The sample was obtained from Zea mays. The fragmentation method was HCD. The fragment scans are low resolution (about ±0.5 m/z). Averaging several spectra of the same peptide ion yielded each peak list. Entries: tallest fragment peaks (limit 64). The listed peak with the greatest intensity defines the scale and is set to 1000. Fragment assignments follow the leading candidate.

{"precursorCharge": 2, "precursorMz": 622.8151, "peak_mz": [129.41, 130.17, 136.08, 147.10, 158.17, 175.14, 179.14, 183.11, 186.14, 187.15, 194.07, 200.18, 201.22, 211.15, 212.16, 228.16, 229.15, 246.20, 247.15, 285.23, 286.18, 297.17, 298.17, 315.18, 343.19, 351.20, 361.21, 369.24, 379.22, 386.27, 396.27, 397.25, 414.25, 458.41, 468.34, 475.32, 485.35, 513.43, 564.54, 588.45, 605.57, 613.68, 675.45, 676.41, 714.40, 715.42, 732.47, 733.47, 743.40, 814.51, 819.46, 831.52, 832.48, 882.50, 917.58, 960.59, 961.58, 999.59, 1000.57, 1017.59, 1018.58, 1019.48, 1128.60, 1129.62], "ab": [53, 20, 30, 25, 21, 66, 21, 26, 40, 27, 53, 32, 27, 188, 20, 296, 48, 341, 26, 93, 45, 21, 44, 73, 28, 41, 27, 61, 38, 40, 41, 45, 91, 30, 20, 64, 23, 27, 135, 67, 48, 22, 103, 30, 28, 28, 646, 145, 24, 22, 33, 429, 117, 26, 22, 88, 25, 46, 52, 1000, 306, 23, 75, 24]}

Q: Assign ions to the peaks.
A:
175.14	y1
246.20	y2
361.21	y3
475.32	y4
588.45	y5
675.45	y6
732.47	y7
831.52	y8
960.59	y9
1017.59	y10
228.16	b2
285.23	b3
414.25	b4
513.43	b5
158.17	y1-NH3
343.19	y3-H2O
714.40	y7-H2O
814.51	y8-NH3
1000.57	y10-NH3
1128.60	y11-NH3
564.54	y11-H2O++
211.15	b2-NH3
396.27	b4-H2O
397.25	b4-NH3
200.18	a2
386.27	a4
485.35	a5
676.41	y6 iso1
733.47	y7 iso1
832.48	y8 iso1
961.58	y9 iso1
1018.58	y10 iso1
1129.62	y11-NH3 iso1

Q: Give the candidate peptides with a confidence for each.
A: VQGEVGSLNDAR, secure, 99%

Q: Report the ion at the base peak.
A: The ion observed at m/z 1017.59 is y10. It represents the last 10 residues (GEVGSLNDAR), charge 1+.